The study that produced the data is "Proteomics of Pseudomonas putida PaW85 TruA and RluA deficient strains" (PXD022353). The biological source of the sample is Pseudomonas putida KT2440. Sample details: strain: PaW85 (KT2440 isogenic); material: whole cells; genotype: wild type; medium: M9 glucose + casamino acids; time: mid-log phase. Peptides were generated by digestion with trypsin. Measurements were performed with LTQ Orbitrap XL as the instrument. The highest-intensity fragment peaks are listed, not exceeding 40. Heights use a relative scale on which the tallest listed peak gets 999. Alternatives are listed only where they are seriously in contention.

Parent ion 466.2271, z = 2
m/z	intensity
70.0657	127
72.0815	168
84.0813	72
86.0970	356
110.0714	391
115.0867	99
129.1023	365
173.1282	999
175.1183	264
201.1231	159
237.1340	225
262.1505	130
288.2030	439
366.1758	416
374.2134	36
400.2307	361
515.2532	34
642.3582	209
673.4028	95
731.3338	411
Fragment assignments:
175.1183  y1 +R
400.2307  y3 +PQ
515.2532  y4 +D
731.3338  y6 +TD
366.1758  y6^2
201.1231  b2 +SI
173.1282  a2
70.0657  immonium P
86.0970  immonium L/I
Proposed sequence: SITDDPQR
ID confidence: 0.95
Other candidates: -
Mods: none
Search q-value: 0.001
Protein: Alpha-1,4-glucan:maltose-1-phosphate maltosyltransferase (glgE, Q88FM9)
Position in protein: 216-223
Taxon: Pseudomonas putida
Order taken from the database: S1-I2, T3-D4, P6-Q7